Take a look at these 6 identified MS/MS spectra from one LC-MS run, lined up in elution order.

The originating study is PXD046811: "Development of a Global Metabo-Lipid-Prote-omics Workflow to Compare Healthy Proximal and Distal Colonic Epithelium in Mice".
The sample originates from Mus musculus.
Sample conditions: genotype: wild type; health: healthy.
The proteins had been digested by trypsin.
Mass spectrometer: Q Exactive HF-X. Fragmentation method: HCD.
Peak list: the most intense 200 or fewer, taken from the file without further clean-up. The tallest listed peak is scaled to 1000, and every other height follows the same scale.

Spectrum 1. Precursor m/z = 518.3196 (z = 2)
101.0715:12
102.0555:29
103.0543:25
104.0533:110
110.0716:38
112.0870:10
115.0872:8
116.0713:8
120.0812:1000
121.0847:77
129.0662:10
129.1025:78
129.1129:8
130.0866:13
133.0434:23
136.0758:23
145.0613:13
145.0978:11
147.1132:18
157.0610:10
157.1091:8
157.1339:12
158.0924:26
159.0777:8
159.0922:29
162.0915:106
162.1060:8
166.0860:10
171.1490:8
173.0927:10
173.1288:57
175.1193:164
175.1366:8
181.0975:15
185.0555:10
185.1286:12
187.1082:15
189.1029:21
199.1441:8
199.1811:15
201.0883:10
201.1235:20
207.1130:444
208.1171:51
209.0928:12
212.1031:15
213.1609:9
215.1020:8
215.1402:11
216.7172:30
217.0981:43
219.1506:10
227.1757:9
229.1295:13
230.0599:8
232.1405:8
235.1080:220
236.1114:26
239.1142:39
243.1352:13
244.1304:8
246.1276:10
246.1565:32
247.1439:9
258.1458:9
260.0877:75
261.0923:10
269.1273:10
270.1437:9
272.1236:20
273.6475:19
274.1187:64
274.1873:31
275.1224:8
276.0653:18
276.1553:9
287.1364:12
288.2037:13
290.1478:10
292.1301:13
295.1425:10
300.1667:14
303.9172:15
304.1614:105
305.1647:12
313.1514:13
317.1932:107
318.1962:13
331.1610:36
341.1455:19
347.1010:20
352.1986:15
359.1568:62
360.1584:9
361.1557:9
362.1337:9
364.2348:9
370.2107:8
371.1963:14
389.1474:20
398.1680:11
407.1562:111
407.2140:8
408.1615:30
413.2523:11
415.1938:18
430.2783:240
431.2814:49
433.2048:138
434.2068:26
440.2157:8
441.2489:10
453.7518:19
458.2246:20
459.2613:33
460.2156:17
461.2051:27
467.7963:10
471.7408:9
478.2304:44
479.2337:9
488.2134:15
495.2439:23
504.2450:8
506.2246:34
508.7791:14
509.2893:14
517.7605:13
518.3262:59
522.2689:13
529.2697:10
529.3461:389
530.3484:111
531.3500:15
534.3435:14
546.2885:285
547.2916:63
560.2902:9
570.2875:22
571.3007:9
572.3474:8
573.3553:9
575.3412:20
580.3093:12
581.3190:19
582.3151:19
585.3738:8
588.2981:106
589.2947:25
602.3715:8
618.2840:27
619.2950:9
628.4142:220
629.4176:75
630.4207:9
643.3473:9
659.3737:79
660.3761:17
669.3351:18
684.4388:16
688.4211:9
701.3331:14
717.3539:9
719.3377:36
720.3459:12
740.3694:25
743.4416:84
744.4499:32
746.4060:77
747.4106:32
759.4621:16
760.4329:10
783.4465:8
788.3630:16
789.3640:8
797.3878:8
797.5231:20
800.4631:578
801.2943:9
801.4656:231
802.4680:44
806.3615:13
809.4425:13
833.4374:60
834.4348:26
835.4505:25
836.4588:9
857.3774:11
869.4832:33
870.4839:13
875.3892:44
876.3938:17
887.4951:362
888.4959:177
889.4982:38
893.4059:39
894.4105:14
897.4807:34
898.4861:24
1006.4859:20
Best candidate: THLVSIPLR
P(correct): 85%
PTMs: none | Elemental formula: C47H82N14O12 | Bond coverage: 6 of 8 | Species: Mus musculus
Peak annotations: immonium H at 110.0716 | immonium R-NH3 at 112.0870 | immonium R at 129.1129 | y1-H2O+ at 157.1091 | y1-NH3+ at 158.0924 | y1+ at 175.1193 | b2+ at 239.1142 | y2+ at 288.2037 | b6-H2O++ at 317.1932 | b3+ at 352.1986 | y8++ at 467.7963 | y5+ at 585.3738 | y6+ at 684.4388 | y7+ at 797.5231

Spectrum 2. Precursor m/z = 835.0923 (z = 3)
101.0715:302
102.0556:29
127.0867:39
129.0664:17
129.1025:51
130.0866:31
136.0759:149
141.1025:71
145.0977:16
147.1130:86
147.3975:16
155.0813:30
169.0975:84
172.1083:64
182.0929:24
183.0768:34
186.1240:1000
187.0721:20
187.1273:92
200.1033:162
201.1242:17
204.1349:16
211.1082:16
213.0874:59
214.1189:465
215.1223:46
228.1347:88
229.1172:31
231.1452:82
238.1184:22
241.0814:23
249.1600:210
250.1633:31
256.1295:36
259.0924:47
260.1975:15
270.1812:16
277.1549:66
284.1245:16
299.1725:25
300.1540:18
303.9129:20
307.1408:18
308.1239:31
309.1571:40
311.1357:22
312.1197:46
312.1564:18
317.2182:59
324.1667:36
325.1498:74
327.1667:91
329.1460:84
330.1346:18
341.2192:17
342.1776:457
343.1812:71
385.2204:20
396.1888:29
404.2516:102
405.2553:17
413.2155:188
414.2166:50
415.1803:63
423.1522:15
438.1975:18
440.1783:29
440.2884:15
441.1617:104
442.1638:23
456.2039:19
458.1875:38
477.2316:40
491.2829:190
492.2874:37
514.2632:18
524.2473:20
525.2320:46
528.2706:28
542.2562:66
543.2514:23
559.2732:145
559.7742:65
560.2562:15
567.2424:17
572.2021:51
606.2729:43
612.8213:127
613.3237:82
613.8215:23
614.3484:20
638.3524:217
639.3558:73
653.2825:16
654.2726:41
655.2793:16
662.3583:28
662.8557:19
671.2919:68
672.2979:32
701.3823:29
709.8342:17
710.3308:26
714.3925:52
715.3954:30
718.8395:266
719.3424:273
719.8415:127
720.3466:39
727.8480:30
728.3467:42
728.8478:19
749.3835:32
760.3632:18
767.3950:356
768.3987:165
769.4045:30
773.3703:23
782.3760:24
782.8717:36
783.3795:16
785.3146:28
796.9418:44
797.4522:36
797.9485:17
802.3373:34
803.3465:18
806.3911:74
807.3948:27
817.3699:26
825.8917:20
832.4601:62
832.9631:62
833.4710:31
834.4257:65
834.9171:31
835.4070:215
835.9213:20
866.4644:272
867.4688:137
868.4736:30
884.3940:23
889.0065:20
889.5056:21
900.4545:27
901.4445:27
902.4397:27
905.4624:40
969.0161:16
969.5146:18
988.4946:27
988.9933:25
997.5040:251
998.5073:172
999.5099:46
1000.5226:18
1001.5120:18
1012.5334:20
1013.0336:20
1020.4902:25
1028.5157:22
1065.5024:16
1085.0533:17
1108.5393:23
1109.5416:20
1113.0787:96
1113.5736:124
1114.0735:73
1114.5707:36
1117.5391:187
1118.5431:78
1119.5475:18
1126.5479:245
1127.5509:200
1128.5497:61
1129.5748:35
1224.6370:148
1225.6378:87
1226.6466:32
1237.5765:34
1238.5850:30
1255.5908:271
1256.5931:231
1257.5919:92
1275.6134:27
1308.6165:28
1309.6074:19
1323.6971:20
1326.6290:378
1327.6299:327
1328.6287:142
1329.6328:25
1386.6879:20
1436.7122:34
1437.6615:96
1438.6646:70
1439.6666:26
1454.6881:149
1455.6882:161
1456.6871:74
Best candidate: ADLDISGTKVEVSAPDVSIEGSEGK
P(correct): 90%
PTMs: none | Elemental formula: C105H175N27O43 | Bond coverage: 15 of 24 | Species: Mus musculus
Peak annotations: immonium E at 102.0556 | y1-H2O+ at 129.1025 | y1-NH3+ at 130.0866 | y1+ at 147.1130 | y2-H2O+ at 186.1240 | b2+ at 187.0721 | y2-H2O+ M+1 at 187.1273 | y2+ at 204.1349 | b3+ at 300.1540 | b4+ at 415.1803 | y5+ at 477.2316 | b5+ at 528.2706 | y11++ at 559.2732 | y11++ M+1 at 559.7742 | y6+ at 606.2729 | b8+ at 773.3703 | y8+ at 806.3911 | y8+ M+1 at 807.3948 | y9+ at 905.4624 | y20++ at 988.4946 | y20++ M+1 at 988.9933 | y10+ at 1020.4902 | y11+ at 1117.5391 | y11+ M+1 at 1118.5431 | y11+ M+2 at 1119.5475 | b11+ at 1129.5748 | y13+ at 1275.6134
Further peaks fit a co-eluting peptide: NVQAEEMVEFSSGLK (2+, m/z 834.40): b2+ at 214.1189 | y2+ at 260.1975 | y3+ at 317.2182 | b3+ at 342.1776 | y4+ at 404.2516 | b4+ at 413.2155 | y5+ at 491.2829 | b5+ at 542.2562 | y6+ at 638.3524 | y7+ at 767.3950 | b7+ at 802.3373 | y8+ at 866.4644 | y9+ at 997.5040 | y10+ at 1126.5479 | y11+ at 1255.5908 | y12+ at 1326.6290 | y13+ at 1454.6881

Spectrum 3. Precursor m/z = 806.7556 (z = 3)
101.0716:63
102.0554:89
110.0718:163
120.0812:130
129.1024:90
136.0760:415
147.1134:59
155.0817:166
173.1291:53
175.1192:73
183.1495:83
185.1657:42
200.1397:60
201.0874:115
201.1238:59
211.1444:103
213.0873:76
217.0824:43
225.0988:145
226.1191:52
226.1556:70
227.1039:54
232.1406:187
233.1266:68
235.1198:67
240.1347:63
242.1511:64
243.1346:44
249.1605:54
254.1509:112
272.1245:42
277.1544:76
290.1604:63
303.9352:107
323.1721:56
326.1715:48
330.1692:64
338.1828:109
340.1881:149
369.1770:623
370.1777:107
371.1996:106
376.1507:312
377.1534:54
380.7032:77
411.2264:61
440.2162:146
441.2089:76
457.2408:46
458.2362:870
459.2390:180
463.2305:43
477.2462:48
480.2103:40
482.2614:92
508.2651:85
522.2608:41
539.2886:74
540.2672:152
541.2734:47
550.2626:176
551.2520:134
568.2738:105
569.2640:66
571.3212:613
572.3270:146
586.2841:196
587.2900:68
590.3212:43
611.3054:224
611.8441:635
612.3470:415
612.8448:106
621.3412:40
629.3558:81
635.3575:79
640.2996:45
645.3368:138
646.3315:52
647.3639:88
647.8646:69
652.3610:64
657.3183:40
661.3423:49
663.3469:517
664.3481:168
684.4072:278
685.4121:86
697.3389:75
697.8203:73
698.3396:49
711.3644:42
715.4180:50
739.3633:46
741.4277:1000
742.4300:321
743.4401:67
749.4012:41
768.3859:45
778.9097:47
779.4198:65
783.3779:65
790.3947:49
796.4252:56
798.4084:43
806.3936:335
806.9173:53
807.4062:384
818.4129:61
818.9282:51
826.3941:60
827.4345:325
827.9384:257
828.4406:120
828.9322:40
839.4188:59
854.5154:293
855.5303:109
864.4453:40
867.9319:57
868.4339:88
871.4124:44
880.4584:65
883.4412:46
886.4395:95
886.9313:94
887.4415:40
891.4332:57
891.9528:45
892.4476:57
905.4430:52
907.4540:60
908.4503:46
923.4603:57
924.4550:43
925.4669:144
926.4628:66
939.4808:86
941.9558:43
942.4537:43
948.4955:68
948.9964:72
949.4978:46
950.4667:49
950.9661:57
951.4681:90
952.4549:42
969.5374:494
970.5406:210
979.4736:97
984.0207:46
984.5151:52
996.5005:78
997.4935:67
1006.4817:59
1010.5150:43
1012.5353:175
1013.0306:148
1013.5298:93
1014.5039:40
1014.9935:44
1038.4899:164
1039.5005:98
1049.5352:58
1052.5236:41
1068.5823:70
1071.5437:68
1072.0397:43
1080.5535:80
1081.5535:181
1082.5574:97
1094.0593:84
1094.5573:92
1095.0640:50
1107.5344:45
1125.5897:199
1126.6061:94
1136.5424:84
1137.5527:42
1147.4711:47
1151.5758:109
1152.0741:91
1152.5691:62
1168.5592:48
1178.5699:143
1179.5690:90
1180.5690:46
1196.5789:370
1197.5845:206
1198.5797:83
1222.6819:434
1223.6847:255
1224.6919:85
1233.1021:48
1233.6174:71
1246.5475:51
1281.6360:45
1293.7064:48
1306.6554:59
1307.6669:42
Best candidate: EKEAQPLEAEAPGVDLGILPEGR
P(correct): 99%
PTMs: none | Elemental formula: C105H172N28O37 | Bond coverage: 14 of 22 | Species: Mus musculus
Peak annotations: immonium Q at 101.0716 | a1+ at 102.0554 | internal PG at 155.0817 | y1+ at 175.1192 | internal PL-CO at 183.1495 | internal EA at 201.0874 | internal PL at 211.1444 | internal QP at 226.1191 | internal PE at 227.1039 | y2+ at 232.1406 | b2-H2O+ at 240.1347 | internal LE at 243.1346 | internal PGV at 254.1509 | internal AEA at 272.1245 | internal PLE at 340.1881 | b3-H2O+ at 369.1770 | b3-H2O+ M+1 at 370.1777 | internal PLEA at 411.2264 | b4-H2O+ at 440.2162 | y4-NH3+ at 441.2089 | internal KEAQ at 457.2408 | y4+ at 458.2362 | y4+ M+1 at 459.2390 | b8++ at 463.2305 | internal PGVDL at 482.2614 | internal PLEAE at 540.2672 | internal PLEAE M+1 at 541.2734 | b5-H2O+ at 568.2738 | y5+ at 571.3212 | y5+ M+1 at 572.3270 | b5+ at 586.2841 | b5+ M+1 at 587.2900 | internal PLEAEA at 611.3054 | y12++ at 611.8441 | y12++ M+1 at 612.3470 | y12++ M+2 at 612.8448 | y13++ at 647.3639 | y13++ M+1 at 647.8646 | y6+ at 684.4072 | y6+ M+1 at 685.4121 | y7+ at 741.4277 | y7+ M+1 at 742.4300 | y7+ M+2 at 743.4401 | b7+ at 796.4252 | b16++ at 839.4188 | y8+ at 854.5154 | b17++ at 867.9319 | b17++ M+1 at 868.4339 | b8-H2O+ at 907.4540 | b8-H2O+ M+1 at 908.4503 | b8+ at 925.4669 | b8+ M+1 at 926.4628 | y9+ at 969.5374 | y9+ M+1 at 970.5406 | b9-NH3+ at 979.4736 | b9+ at 996.5005 | b21++ at 1094.0593 | b21++ M+1 at 1094.5573 | b21++ M+2 at 1095.0640 | b10-H2O+ at 1107.5344 | b11-H2O+ at 1178.5699 | b11-H2O+ M+1 at 1179.5690 | b11-H2O+ M+2 at 1180.5690 | b11+ at 1196.5789 | b11+ M+1 at 1197.5845 | b11+ M+2 at 1198.5797 | y12+ at 1222.6819 | y12+ M+1 at 1223.6847 | y12+ M+2 at 1224.6919 | y13+ at 1293.7064
Further peaks fit a co-eluting peptide: HSLPDLPYDYGALEPHINAQIMQLHHSK (4+, m/z 806.90): y1+ at 147.1134 | b2+ at 225.0988 | b3+ at 338.1828 | y4+ at 508.2651 | b5+ at 550.2626 | b6+ at 663.3469 | y6+ at 749.4012 | b8+ at 923.4603 | b9+ at 1038.4899

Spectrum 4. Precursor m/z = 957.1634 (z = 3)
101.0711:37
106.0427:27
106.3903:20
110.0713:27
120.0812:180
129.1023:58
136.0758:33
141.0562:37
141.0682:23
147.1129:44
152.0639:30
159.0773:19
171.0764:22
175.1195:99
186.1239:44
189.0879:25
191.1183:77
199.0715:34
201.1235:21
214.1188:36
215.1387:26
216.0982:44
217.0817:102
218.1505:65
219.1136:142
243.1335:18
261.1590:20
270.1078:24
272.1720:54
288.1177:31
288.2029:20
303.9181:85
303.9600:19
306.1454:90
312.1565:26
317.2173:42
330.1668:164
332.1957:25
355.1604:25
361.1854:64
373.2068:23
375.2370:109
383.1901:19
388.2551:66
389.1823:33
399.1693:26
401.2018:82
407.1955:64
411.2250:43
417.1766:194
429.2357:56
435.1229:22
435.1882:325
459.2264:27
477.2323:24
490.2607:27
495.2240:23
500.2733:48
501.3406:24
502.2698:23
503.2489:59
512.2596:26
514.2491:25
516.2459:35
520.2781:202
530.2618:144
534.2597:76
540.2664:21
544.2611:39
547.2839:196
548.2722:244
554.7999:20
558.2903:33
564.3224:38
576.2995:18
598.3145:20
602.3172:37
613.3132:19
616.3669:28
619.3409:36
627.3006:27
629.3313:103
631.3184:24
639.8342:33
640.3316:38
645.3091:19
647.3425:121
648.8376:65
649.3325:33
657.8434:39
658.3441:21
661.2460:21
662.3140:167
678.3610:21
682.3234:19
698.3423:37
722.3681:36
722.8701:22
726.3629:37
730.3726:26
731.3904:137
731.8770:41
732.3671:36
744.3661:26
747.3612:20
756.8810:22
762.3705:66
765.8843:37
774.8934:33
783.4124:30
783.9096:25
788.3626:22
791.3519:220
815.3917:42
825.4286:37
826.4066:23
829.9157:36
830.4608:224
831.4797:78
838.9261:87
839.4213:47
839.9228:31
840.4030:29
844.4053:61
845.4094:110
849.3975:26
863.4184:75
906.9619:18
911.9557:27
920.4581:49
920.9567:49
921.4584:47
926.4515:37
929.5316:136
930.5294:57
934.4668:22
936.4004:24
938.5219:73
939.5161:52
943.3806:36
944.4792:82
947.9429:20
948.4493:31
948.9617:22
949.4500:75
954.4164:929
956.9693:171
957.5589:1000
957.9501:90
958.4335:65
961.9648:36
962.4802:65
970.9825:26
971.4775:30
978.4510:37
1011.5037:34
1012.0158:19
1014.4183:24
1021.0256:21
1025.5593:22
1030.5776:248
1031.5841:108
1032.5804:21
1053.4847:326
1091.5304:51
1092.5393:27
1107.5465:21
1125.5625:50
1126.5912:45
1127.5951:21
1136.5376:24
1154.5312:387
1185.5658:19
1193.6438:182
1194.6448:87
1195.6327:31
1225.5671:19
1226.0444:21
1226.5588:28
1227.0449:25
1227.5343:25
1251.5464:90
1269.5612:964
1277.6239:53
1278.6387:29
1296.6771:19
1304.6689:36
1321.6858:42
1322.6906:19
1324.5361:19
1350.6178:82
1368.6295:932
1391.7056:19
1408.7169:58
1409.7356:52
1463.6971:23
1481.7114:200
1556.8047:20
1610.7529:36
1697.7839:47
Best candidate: GKQIHNFISTSTFSQYTVVDDIAVAK
P(correct): 99%
PTMs: none | Elemental formula: C129H201N33O41 | Bond coverage: 21 of 25 | Species: Mus musculus
Peak annotations: immonium Q at 101.0711 | immonium H at 110.0713 | immonium F at 120.0812 | y1-H2O+ at 129.1023 | immonium Y at 136.0758 | y1+ at 147.1129 | b2+ at 186.1239 | y2-NH3+ at 201.1235 | y2+ at 218.1505 | y3+ at 317.2173 | y4+ at 388.2551 | y5+ at 501.3406 | internal IHNF at 512.2596 | b10-H2O++ at 554.7999 | b5+ at 564.3224 | b11-H2O++ at 598.3145 | y6+ at 616.3669 | b12-H2O++ at 648.8376 | b12++ at 657.8434 | b12++ M+1 at 658.3441 | b6+ at 678.3610 | b13-H2O++ at 722.3681 | b13-H2O++ M+1 at 722.8701 | y7+ at 731.3904 | b14-H2O++ at 765.8843 | b14++ at 774.8934 | b7+ at 825.4286 | b15-H2O++ at 829.9157 | y8+ at 830.4608 | b15++ at 838.9261 | b15++ M+1 at 839.4213 | b15++ M+2 at 839.9228 | b16-NH3++ at 911.9557 | b16++ at 920.4581 | b16++ M+1 at 920.9567 | b16++ M+2 at 921.4584 | y9+ at 929.5316 | y9+ M+1 at 930.5294 | b8+ at 938.5219 | b17-H2O++ at 961.9648 | b17-NH3++ at 962.4802 | b17++ at 970.9825 | b17++ M+1 at 971.4775 | b18-H2O++ at 1011.5037 | b9+ at 1025.5593 | y10+ at 1030.5776 | y10+ M+1 at 1031.5841 | y10+ M+2 at 1032.5804 | b10+ at 1126.5912 | b10+ M+1 at 1127.5951 | y11+ at 1193.6438 | y11+ M+1 at 1194.6448 | b11-H2O+ at 1195.6327 | b12-H2O+ at 1296.6771 | y12-NH3+ at 1304.6689 | y12+ at 1321.6858 | y12+ M+1 at 1322.6906 | y13-NH3+ at 1391.7056 | y13+ at 1408.7169

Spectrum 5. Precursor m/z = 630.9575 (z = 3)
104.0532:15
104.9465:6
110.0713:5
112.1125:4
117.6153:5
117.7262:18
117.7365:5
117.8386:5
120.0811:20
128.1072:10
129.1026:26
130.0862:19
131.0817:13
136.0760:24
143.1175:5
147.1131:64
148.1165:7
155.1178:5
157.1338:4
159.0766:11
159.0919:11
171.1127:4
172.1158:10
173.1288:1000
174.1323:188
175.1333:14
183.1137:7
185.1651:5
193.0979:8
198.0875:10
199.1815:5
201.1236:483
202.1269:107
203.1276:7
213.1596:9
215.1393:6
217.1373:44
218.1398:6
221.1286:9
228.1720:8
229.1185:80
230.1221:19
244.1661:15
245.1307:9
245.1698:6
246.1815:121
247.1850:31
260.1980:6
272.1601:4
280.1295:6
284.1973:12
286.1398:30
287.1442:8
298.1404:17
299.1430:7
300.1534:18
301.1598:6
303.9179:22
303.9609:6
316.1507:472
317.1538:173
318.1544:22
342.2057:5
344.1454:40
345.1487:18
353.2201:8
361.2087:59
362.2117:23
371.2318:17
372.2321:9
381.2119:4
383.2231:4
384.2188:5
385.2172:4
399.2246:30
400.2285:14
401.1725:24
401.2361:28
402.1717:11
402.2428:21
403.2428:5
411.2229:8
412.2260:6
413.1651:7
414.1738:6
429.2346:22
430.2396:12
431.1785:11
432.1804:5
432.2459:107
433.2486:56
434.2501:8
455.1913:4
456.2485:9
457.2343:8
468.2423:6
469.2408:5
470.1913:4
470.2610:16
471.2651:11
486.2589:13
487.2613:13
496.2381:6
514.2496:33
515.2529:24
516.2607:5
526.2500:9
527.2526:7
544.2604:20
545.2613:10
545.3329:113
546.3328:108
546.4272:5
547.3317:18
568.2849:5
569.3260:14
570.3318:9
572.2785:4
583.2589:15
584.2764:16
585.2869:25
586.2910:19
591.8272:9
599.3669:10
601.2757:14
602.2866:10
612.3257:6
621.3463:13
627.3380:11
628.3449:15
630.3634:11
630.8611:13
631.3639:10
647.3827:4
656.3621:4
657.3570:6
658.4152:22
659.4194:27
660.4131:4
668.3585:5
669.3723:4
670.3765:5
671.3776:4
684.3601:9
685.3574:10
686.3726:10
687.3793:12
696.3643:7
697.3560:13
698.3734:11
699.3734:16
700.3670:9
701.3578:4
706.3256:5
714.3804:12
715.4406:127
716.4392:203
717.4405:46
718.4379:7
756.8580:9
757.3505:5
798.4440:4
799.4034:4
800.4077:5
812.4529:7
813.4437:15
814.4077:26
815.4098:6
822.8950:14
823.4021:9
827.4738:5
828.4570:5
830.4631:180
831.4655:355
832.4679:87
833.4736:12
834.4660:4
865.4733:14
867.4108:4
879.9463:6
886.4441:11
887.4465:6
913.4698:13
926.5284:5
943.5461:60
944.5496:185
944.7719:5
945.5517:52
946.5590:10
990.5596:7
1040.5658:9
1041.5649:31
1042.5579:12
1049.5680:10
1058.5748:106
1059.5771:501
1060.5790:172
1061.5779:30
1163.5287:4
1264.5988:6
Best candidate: ASGYTFTNYWMHWVK
P(correct): 90%
PTMs: none | Elemental formula: C91H119N21O22S | Bond coverage: 8 of 14
Peak annotations: immonium M at 104.0532 | immonium H at 110.0713 | immonium F at 120.0811 | y1-H2O+ at 129.1026 | y1-NH3+ at 130.0862 | a2+ at 131.0817 | immonium Y at 136.0760 | y1+ at 147.1131 | y1+ M+1 at 148.1165 | b2+ at 159.0766 | immonium W at 159.0919 | b3-H2O+ at 198.0875 | y2-H2O+ at 228.1720 | y2+ at 246.1815 | y2+ M+1 at 247.1850 | y4+ at 569.3260 | y4+ M+1 at 570.3318 | y5+ at 700.3670 | y11++ at 756.8580 | y6+ at 886.4441 | y6+ M+1 at 887.4465 | y9+ at 1264.5988
Further peaks fit a co-eluting peptide: SLDLDGIIADVK (2+, m/z 629.85): b2+ at 201.1236 | b3+ at 316.1507 | y3+ at 361.2087 | b4+ at 429.2346 | y4+ at 432.2459 | b5+ at 544.2604 | y5+ at 545.3329 | y6+ at 658.4152 | y7+ at 715.4406 | y8+ at 830.4631 | y9+ at 943.5461 | y10+ at 1058.5748

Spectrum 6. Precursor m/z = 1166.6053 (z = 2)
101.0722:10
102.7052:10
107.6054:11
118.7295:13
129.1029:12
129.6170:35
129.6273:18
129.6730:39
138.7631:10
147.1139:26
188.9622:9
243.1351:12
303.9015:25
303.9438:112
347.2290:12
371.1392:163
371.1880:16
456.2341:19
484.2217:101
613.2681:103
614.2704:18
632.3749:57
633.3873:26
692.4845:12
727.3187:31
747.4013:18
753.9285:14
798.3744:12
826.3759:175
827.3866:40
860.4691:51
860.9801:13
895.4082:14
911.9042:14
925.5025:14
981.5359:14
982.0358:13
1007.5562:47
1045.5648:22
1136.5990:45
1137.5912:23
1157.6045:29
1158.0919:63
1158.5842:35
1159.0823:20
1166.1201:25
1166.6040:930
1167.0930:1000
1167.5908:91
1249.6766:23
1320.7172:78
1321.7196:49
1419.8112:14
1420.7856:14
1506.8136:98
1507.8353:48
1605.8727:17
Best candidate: (pyro)-QMQLENVSVALEFLDRESIK
P(correct): 90%
PTMs: cyclisation to pyroglutamate on the N-terminus | Elemental formula: C102H166N26O34S | Bond coverage: 16 of 19 | Species: Mus musculus
Peak annotations: immonium Q at 101.0722 | y1-H2O+ at 129.1029 | y1+ at 147.1139 | internal LE at 243.1351 | y3+ at 347.2290 | b3+ at 371.1392 | b4+ at 484.2217 | b5+ at 613.2681 | b5+ M+1 at 614.2704 | y5+ at 632.3749 | b6+ at 727.3187 | y6+ at 747.4013 | b7+ at 826.3759 | b7+ M+1 at 827.3866 | y7+ at 860.4691 | b8-H2O+ at 895.4082 | y17++ at 981.5359 | y17++ M+1 at 982.0358 | y8+ at 1007.5562 | y18++ at 1045.5648 | y9+ at 1136.5990 | prec-H2O++ at 1157.6045 | prec-NH3++ at 1158.0919 | prec-NH3++ M+1 at 1158.5842 | prec-NH3++ M+2 at 1159.0823 | prec++ at 1166.6040 | y10+ at 1249.6766 | y11+ at 1320.7172 | y11+ M+1 at 1321.7196 | y12+ at 1419.8112 | y13+ at 1506.8136 | y14+ at 1605.8727